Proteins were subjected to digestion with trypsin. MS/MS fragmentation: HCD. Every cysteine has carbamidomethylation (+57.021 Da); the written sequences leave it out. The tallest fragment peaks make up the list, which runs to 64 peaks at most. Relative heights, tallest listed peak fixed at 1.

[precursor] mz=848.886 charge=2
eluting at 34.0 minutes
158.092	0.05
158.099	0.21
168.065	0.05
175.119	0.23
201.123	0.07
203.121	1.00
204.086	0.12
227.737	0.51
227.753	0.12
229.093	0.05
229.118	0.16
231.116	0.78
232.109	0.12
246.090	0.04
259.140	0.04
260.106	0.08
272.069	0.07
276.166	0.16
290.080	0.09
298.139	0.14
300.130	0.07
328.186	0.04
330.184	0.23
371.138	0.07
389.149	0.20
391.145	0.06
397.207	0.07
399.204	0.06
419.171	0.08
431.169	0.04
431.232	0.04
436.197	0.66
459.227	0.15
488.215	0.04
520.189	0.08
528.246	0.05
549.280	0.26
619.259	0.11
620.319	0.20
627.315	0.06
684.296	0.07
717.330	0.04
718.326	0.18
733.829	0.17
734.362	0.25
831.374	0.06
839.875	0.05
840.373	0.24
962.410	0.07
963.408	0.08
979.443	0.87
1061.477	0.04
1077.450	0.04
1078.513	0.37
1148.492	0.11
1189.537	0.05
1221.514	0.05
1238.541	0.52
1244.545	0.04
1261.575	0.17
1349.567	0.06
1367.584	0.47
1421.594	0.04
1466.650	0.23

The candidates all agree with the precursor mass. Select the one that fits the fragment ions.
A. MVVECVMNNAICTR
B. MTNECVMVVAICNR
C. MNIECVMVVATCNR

It is A, MVVECVMNNAICTR. b and y ions matched in the spectrum: 23 for A, 1 for B and 3 for C.

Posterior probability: 99%
Labelled peaks:
175.119,y1
276.166,y2
436.197,y3
549.280,y4
620.319,y5
734.362,y6
979.443,y8
1078.513,y9
1238.541,y10
1367.584,y11
684.296,y11^2+
1466.650,y12
733.829,y12^2+
231.116,b2
330.184,b3
459.227,b4
619.259,b5
718.326,b6
963.408,b8
1077.450,b9
1148.492,b10
1261.575,b11
1421.594,b12
158.092,y1-NH3
259.140,y2-NH3
419.171,y3-NH3
717.330,y6-NH3
831.374,y7-NH3
962.410,y8-NH3
1061.477,y9-NH3
1221.514,y10-NH3
1349.567,y11-H2O
1244.545,b11-NH3
203.121,a2
431.232,a4
839.875,prec-H2O^2+
840.373,prec-NH3^2+
201.123,internal VE-CO
229.093,internal NN
229.118,internal VE
232.109,internal CV-CO
246.090,internal MN
260.106,internal CV
272.069,internal EC-H2O
290.080,internal EC
300.130,internal NNA
328.186,internal VVE
371.138,internal VEC-H2O
389.149,internal VEC
391.145,internal CVM
431.169,internal MNNA
488.215,internal VVEC
520.189,internal ECVM